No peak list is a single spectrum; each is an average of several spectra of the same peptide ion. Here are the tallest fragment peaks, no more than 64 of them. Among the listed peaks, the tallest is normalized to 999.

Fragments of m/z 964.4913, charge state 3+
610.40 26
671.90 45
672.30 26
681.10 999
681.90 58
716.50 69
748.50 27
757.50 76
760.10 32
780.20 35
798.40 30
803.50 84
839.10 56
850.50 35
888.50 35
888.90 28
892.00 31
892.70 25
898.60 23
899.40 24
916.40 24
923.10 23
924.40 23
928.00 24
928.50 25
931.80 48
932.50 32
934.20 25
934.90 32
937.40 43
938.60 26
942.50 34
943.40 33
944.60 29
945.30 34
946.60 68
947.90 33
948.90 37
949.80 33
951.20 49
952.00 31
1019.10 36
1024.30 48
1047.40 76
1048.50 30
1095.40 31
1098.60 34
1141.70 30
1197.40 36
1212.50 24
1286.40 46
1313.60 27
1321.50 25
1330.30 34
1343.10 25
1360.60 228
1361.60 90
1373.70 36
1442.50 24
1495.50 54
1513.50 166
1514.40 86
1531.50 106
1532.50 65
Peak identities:
- 610.40: b(7)
- 681.10: y(14) 2+
- 798.40: b(9)
- 803.50: y(17) 2+
- 888.50: y(19) 2+
- 924.40: b(11)-H2O
- 931.80: y(20) 2+
- 937.40: y(9)
- 938.60: y(9) isotope
- 942.50: b(11)
- 1019.10: y(22) 2+
- 1024.30: y(10)
- 1047.40: y(23) 2+
- 1095.40: y(11)
- 1212.50: y(27) 2+
- 1360.60: y(14)
- 1361.60: y(14) isotope
- 1373.70: b(16)
- 1513.50: b(18)-H2O
- 1514.40: b(18)-H2O isotope
- 1531.50: b(18)
- 1532.50: b(18) isotope
Top candidate: VLAALAASTGSSSVASSAPPAASSGQTTTQSK
Confidence: 99%
Runners-up: none in contention
Formula: C119H203N35O48; Calculated mass: 2890.4520 Da; Share of listed intensity explained: 61%; Cleavages seen: 13 of 31; Protein match: E3 ubiquitin-protein ligase UBR4 (Ubr4, Q2TL32); Organism: Rattus norvegicus; Stretches of unproven order: V1-L5, S8-T9, V14-A15, S17-A18, P19-A21, S24-K32

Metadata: Sample from Rattus norvegicus. Precursor fragmentation: CID. MS2 resolution: low (0.5 m/z tolerance).